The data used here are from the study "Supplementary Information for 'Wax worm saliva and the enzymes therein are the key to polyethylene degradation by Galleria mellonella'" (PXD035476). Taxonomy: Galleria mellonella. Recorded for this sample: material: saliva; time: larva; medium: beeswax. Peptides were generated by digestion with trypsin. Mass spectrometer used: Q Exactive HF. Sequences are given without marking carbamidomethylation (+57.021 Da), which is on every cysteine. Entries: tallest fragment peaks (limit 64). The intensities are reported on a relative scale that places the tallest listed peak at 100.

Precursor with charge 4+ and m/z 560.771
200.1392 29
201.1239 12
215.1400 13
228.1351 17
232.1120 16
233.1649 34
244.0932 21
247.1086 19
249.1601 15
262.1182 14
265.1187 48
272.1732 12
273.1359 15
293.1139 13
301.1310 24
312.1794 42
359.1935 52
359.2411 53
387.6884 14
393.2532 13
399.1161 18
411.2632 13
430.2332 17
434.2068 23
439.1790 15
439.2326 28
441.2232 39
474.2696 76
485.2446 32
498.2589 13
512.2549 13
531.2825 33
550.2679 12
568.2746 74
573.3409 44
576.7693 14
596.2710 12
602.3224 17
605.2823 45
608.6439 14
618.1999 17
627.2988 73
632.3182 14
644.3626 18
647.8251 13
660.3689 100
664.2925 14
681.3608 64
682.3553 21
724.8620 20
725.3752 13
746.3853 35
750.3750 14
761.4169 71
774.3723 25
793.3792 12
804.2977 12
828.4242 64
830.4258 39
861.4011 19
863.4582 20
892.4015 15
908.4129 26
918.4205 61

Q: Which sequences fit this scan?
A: {"HYKPPEN(+0.98)GVEGIGSFWEHR": 0.90}

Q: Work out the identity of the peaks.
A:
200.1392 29 unknown
201.1239 12 unknown
215.1400 13 unknown
228.1351 17 int. GIG
232.1120 16 unknown
233.1649 34 unknown
244.0932 21 unknown
247.1086 19 unknown
249.1601 15 unknown
262.1182 14 unknown
265.1187 48 unknown
272.1732 12 unknown
273.1359 15 a2
293.1139 13 unknown
301.1310 24 b2
312.1794 42 y2
359.1935 52 unknown
359.2411 53 unknown
387.6884 14 y5²⁺
393.2532 13 unknown
399.1161 18 unknown
411.2632 13 unknown
430.2332 17 unknown
434.2068 23 b7²⁺
439.1790 15 unknown
439.2326 28 unknown
441.2232 39 y3
474.2696 76 unknown
485.2446 32 unknown
498.2589 13 unknown
512.2549 13 b9²⁺
531.2825 33 unknown
550.2679 12 unknown
568.2746 74 unknown
573.3409 44 unknown
576.7693 14 b10²⁺
596.2710 12 b11-H2O²⁺
602.3224 17 unknown
605.2823 45 b11²⁺
608.6439 14 unknown
618.1999 17 unknown
627.2988 73 y4
632.3182 14 unknown
644.3626 18 unknown
647.8251 13 unknown
660.3689 100 unknown
664.2925 14 unknown
681.3608 64 unknown
682.3553 21 unknown
724.8620 20 unknown
725.3752 13 unknown
746.3853 35 unknown
750.3750 14 unknown
761.4169 71 unknown
774.3723 25 y5
793.3792 12 unknown
804.2977 12 unknown
828.4242 64 unknown
830.4258 39 unknown
861.4011 19 y6
863.4582 20 unknown
892.4015 15 unknown
908.4129 26 unknown
918.4205 61 y7

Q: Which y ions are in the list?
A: y2, y3, y4, y5, y6 and y7.